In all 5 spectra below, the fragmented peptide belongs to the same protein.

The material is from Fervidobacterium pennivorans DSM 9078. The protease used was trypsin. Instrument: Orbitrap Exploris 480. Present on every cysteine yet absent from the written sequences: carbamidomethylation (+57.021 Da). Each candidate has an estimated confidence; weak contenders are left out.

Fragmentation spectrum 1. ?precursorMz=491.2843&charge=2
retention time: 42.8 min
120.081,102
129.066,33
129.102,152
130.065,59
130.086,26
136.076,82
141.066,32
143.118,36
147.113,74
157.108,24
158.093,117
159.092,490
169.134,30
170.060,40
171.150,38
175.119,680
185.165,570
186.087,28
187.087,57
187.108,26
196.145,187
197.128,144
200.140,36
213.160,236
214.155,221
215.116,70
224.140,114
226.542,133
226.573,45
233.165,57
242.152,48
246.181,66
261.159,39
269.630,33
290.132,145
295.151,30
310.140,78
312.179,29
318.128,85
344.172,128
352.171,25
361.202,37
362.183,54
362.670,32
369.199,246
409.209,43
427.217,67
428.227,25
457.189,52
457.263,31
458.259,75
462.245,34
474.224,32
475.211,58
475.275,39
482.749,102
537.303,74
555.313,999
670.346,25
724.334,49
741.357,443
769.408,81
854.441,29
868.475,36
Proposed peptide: IVVDPPDVK, probability 0.99
Labelled peaks:
120.081,102 unknown
129.066,33 unknown
129.102,152 y1-H2O
130.065,59 unknown
130.086,26 y1-NH3
136.076,82 unknown
141.066,32 unknown
143.118,36 unknown
147.113,74 y1
157.108,24 unknown
158.093,117 unknown
159.092,490 unknown
169.134,30 unknown
170.060,40 unknown
171.150,38 unknown
175.119,680 unknown
185.165,570 a2
186.087,28 unknown
187.087,57 unknown
187.108,26 unknown
196.145,187 unknown
197.128,144 unknown
200.140,36 unknown
213.160,236 b2
214.155,221 unknown
215.116,70 unknown
224.140,114 unknown
226.542,133 unknown
226.573,45 unknown
233.165,57 unknown
242.152,48 unknown
246.181,66 y2
261.159,39 unknown
269.630,33 unknown
290.132,145 unknown
295.151,30 unknown
310.140,78 internal DPP
312.179,29 unknown
318.128,85 unknown
344.172,128 unknown
352.171,25 unknown
361.202,37 unknown
362.183,54 unknown
362.670,32 unknown
369.199,246 unknown
409.209,43 internal VDPP
427.217,67 unknown
428.227,25 unknown
457.189,52 unknown
457.263,31 unknown
458.259,75 y4
462.245,34 unknown
474.224,32 unknown
475.211,58 unknown
475.275,39 unknown
482.749,102 unknown
537.303,74 y5-H2O
555.313,999 y5
670.346,25 y6
724.334,49 unknown
741.357,443 unknown
769.408,81 y7
854.441,29 unknown
868.475,36 y8

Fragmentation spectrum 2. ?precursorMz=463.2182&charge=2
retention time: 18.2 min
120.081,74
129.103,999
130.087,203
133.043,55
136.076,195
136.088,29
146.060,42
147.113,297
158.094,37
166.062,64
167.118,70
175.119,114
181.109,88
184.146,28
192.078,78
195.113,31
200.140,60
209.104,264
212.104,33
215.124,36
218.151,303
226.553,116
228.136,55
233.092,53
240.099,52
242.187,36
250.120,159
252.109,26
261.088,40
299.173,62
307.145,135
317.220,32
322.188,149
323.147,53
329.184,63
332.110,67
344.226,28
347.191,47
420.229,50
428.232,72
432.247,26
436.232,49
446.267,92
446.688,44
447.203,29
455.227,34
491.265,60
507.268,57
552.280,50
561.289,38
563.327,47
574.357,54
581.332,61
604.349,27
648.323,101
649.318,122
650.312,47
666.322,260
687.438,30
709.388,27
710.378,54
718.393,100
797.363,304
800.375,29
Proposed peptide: NYSEDVAK, probability 0.99
Labelled peaks:
120.081,74 unknown
129.103,999 y1-H2O
130.087,203 y1-NH3
133.043,55 unknown
136.076,195 Imm-Y
136.088,29 unknown
146.060,42 unknown
147.113,297 y1
158.094,37 unknown
166.062,64 unknown
167.118,70 unknown
175.119,114 unknown
181.109,88 unknown
184.146,28 unknown
192.078,78 unknown
195.113,31 unknown
200.140,60 y2-H2O
209.104,264 unknown
212.104,33 unknown
215.124,36 unknown
218.151,303 y2
226.553,116 unknown
228.136,55 unknown
233.092,53 unknown
240.099,52 unknown
242.187,36 unknown
250.120,159 a2
252.109,26 unknown
261.088,40 b2-NH3
299.173,62 unknown
307.145,135 unknown
317.220,32 y3
322.188,149 unknown
323.147,53 unknown
329.184,63 unknown
332.110,67 internal SED
344.226,28 unknown
347.191,47 unknown
420.229,50 unknown
428.232,72 unknown
432.247,26 y4
436.232,49 unknown
446.267,92 unknown
446.688,44 unknown
447.203,29 unknown
455.227,34 unknown
491.265,60 unknown
507.268,57 unknown
552.280,50 unknown
561.289,38 y5
563.327,47 unknown
574.357,54 unknown
581.332,61 unknown
604.349,27 unknown
648.323,101 y6
649.318,122 unknown
650.312,47 unknown
666.322,260 unknown
687.438,30 unknown
709.388,27 unknown
710.378,54 unknown
718.393,100 unknown
797.363,304 unknown
800.375,29 unknown

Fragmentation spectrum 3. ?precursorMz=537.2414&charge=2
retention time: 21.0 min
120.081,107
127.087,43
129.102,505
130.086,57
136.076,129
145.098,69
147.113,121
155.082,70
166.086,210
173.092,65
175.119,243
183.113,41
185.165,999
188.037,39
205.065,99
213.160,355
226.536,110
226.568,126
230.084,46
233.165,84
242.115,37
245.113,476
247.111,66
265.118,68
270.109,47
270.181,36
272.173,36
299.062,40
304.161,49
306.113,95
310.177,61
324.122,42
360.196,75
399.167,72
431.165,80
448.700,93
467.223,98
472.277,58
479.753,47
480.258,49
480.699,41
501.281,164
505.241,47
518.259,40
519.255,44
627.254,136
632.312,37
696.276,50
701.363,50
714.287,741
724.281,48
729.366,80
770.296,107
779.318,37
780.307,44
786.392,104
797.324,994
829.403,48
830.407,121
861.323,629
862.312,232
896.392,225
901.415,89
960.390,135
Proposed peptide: IVM(ox)SCYER, probability 0.99
Labelled peaks:
120.081,107 unknown
127.087,43 unknown
129.102,505 unknown
130.086,57 unknown
136.076,129 Imm-Y
145.098,69 unknown
147.113,121 unknown
155.082,70 unknown
166.086,210 unknown
173.092,65 unknown
175.119,243 y1
183.113,41 unknown
185.165,999 a2
188.037,39 unknown
205.065,99 unknown
213.160,355 b2
226.536,110 unknown
226.568,126 unknown
230.084,46 unknown
233.165,84 unknown
242.115,37 unknown
245.113,476 unknown
247.111,66 internal VM(ox)
265.118,68 unknown
270.109,47 unknown
270.181,36 unknown
272.173,36 unknown
299.062,40 unknown
304.161,49 y2
306.113,95 unknown
310.177,61 unknown
324.122,42 unknown
360.196,75 b3
399.167,72 y6-CH4SO++
431.165,80 y6++
448.700,93 y7-CH4SO++
467.223,98 y3
472.277,58 unknown
479.753,47 unknown
480.258,49 unknown
480.699,41 y7++
501.281,164 unknown
505.241,47 precursor-CH4SO++
518.259,40 unknown
519.255,44 unknown
627.254,136 y4
632.312,37 unknown
696.276,50 y5-H2O
701.363,50 unknown
714.287,741 y5
724.281,48 unknown
729.366,80 unknown
770.296,107 unknown
779.318,37 unknown
780.307,44 unknown
786.392,104 unknown
797.324,994 y6-CH4SO
829.403,48 unknown
830.407,121 unknown
861.323,629 y6
862.312,232 unknown
896.392,225 y7-CH4SO
901.415,89 unknown
960.390,135 y7

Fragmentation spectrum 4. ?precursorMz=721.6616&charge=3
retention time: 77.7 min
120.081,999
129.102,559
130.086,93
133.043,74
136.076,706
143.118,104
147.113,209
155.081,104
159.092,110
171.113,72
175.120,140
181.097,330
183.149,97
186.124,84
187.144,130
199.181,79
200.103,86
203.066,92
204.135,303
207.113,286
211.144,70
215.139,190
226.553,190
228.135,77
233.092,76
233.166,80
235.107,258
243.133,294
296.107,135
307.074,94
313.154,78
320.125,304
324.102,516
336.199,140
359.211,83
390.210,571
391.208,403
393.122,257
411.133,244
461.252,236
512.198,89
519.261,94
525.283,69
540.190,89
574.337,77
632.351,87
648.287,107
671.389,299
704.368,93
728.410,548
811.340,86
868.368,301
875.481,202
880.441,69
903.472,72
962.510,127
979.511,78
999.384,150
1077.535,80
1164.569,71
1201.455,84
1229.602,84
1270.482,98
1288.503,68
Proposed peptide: KMVCEYGMSDSFGPLAWGK, probability 0.99
Labelled peaks:
120.081,999 Imm-F
129.102,559 y1-H2O
130.086,93 y1-NH3
133.043,74 Imm-C(cam)
136.076,706 Imm-Y
143.118,104 unknown
147.113,209 y1
155.081,104 internal GP
159.092,110 Imm-W
171.113,72 unknown
175.120,140 unknown
181.097,330 unknown
183.149,97 internal PL-CO
186.124,84 y2-H2O
187.144,130 unknown
199.181,79 unknown
200.103,86 unknown
203.066,92 internal SD
204.135,303 y2
207.113,286 internal SF-CO
211.144,70 internal PL
215.139,190 unknown
226.553,190 unknown
228.135,77 unknown
233.092,76 unknown
233.166,80 unknown
235.107,258 internal SF
243.133,294 unknown
296.107,135 unknown
307.074,94 unknown
313.154,78 unknown
320.125,304 unknown
324.102,516 unknown
336.199,140 y6++
359.211,83 b3
390.210,571 y3
391.208,403 unknown
393.122,257 unknown
411.133,244 unknown
461.252,236 y4
512.198,89 unknown
519.261,94 unknown
525.283,69 internal PLAWG
540.190,89 unknown
574.337,77 y5
632.351,87 unknown
648.287,107 b5
671.389,299 y6
704.368,93 unknown
728.410,548 y7
811.340,86 b6
868.368,301 b7
875.481,202 y8
880.441,69 unknown
903.472,72 unknown
962.510,127 y9
979.511,78 unknown
999.384,150 unknown
1077.535,80 y10
1164.569,71 y11
1201.455,84 b10
1229.602,84 unknown
1270.482,98 b11-H2O
1288.503,68 b11

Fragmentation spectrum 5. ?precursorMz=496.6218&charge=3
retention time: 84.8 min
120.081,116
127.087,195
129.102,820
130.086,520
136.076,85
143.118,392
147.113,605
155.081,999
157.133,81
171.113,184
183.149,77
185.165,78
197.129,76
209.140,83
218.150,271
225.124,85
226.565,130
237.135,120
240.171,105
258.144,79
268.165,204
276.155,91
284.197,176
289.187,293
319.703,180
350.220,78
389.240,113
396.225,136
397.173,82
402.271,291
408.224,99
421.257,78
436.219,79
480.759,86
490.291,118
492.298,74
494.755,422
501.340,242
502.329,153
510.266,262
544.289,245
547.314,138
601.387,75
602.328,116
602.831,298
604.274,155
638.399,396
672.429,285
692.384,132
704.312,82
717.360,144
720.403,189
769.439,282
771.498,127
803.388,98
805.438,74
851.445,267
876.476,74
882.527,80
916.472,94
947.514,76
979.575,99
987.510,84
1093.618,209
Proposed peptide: TKMDQIVAVLLEK, probability 0.99
Labelled peaks:
120.081,116 unknown
127.087,195 unknown
129.102,820 y1-H2O
130.086,520 y1-NH3
136.076,85 unknown
143.118,392 unknown
147.113,605 y1
155.081,999 unknown
157.133,81 unknown
171.113,184 unknown
183.149,77 unknown
185.165,78 unknown
197.129,76 unknown
209.140,83 unknown
218.150,271 unknown
225.124,85 unknown
226.565,130 unknown
237.135,120 unknown
240.171,105 unknown
258.144,79 y2-H2O
268.165,204 unknown
276.155,91 y2
284.197,176 unknown
289.187,293 unknown
319.703,180 unknown
350.220,78 unknown
389.240,113 y3
396.225,136 unknown
397.173,82 unknown
402.271,291 unknown
408.224,99 unknown
421.257,78 unknown
436.219,79 unknown
480.759,86 unknown
490.291,118 unknown
492.298,74 unknown
494.755,422 unknown
501.340,242 unknown
502.329,153 y4
510.266,262 unknown
544.289,245 unknown
547.314,138 unknown
601.387,75 y5
602.328,116 unknown
602.831,298 unknown
604.274,155 b5
638.399,396 unknown
672.429,285 y6
692.384,132 unknown
704.312,82 unknown
717.360,144 b6
720.403,189 unknown
769.439,282 unknown
771.498,127 y7
803.388,98 unknown
805.438,74 unknown
851.445,267 unknown
876.476,74 unknown
882.527,80 unknown
916.472,94 unknown
947.514,76 unknown
979.575,99 unknown
987.510,84 unknown
1093.618,209 unknown

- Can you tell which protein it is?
  ATP-dependent zinc metalloprotease FtsH (ftsH, H9UAJ7).

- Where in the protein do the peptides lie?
  IVVDPPDVK (325-333), KMVCEYGMSDSFGPLAWGK (509-527), NYSEDVAK (543-550), IVMSCYER (559-566), TKMDQIVAVLLEK (576-588).

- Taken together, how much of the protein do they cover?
  Residue count: 57 covered of 616 total (9%).